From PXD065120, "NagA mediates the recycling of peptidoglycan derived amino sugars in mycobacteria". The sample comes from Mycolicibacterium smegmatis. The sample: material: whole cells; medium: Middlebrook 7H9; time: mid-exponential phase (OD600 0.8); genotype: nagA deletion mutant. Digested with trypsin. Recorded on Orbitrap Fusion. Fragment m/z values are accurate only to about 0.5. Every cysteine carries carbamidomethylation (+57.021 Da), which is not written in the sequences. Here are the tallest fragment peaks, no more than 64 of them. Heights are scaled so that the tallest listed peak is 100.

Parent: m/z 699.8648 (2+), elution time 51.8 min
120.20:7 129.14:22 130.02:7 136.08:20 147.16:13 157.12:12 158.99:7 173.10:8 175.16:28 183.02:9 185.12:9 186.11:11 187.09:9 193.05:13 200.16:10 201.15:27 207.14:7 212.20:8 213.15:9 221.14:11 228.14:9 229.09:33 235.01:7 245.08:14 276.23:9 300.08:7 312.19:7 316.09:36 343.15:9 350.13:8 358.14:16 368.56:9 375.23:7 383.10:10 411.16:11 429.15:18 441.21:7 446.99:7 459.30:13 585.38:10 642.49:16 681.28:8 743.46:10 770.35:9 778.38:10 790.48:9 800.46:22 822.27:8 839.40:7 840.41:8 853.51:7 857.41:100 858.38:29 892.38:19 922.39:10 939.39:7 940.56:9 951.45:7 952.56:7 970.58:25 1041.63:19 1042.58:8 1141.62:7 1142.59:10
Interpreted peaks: 175.16 (y(1)), 375.23 (y(3)), 585.38 (y(5)), 642.49 (y(6)), 743.46 (y(7)), 800.46 (y(8)), 857.41 (y(9)), 970.58 (y(10)), 1041.63 (y(11)), 229.09 (b(2)), 358.14 (b(3)), 429.15 (b(4)), 157.12 (y(1)-H2O), 839.40 (y(9)-H2O), 840.41 (y(9)-NH3), 212.20 (b(2)-NH3), 411.16 (b(4)-H2O), 201.15 (a(2)), 858.38 (y(9) 13C), 1042.58 (y(11) 13C)
Rank 1: LDEALGGTGPLAER - 99%
Modifications: none | Elemental formula: C59H99N17O22 | Precursor error: -0.0 ppm | Bond coverage: 10 of 13 | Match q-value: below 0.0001 | Precursor neutral mass: 1397.715 Da | Order taken from the database: L1-D2, P10-L11, A12-E13